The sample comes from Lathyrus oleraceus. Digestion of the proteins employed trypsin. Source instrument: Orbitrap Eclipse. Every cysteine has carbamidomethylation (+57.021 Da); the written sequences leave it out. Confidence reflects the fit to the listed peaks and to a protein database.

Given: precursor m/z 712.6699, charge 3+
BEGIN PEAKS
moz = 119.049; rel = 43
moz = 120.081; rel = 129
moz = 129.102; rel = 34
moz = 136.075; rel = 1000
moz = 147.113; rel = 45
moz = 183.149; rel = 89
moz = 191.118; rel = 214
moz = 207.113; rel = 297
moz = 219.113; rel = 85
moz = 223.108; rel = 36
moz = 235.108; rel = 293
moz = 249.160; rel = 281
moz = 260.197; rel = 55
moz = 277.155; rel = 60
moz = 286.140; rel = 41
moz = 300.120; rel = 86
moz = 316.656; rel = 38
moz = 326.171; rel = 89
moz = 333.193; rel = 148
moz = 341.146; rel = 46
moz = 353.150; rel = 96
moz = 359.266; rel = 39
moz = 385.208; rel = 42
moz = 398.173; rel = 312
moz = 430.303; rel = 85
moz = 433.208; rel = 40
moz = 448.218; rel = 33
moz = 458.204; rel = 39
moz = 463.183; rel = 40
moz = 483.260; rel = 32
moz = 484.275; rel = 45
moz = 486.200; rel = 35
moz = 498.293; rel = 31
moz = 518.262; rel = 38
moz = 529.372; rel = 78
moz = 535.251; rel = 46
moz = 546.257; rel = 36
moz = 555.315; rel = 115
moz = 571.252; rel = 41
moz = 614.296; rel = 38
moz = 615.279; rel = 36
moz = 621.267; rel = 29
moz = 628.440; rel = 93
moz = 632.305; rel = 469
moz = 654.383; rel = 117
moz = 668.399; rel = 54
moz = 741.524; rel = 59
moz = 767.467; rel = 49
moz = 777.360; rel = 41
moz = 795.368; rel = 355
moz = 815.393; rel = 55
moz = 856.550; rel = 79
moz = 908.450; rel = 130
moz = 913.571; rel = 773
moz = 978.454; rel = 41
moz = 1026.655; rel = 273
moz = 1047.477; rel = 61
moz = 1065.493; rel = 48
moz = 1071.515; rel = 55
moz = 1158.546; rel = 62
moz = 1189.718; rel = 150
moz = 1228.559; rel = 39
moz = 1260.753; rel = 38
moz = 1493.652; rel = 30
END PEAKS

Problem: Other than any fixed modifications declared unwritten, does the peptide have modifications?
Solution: No reportable modification.

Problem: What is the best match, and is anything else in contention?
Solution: AFVDPIDGYSYIYPSDWK
Est. probability: 99%
Also possible: none found

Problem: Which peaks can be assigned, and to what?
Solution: Imm-Y (136.08), y5+ (632.31), y6+ (795.37), int. YI-CO (249.16), a2+ (191.12), y2+ (333.19), y7+ (908.45), Imm-F (120.08), int. DPI (326.17), int. PSD (300.12), b2+ (219.11), y9+ (1158.55), b10-H2O+ (1047.48), int. YI (277.16), y8+ (1071.52), b8+ (815.39), b10+ (1065.49), y4+ (535.25), y1+ (147.11), b9+ (978.45), y6-H2O+ (777.36), int. IDG (286.14), b4+ (433.21), int. YPSD (463.18), b11+ (1228.56), y5-H2O+ (614.30), y5++ (316.66), int. PIDGY (546.26), y5-NH3+ (615.28), int. PSDW (486.20), y1-H2O+ (129.10), y3+ (448.22), y12+ (1493.65)
Probable co-eluting peptide: YAYIGDIVVAVIK, charge 2, m/z 712.41; its peaks: b2+ (235.11), y2+ (260.20), y3+ (359.27), b3+ (398.17), y4+ (430.30), y5+ (529.37), y6+ (628.44), y7+ (741.52), y8+ (856.55), y9+ (913.57), y10+ (1026.66), y11+ (1189.72), y12+ (1260.75)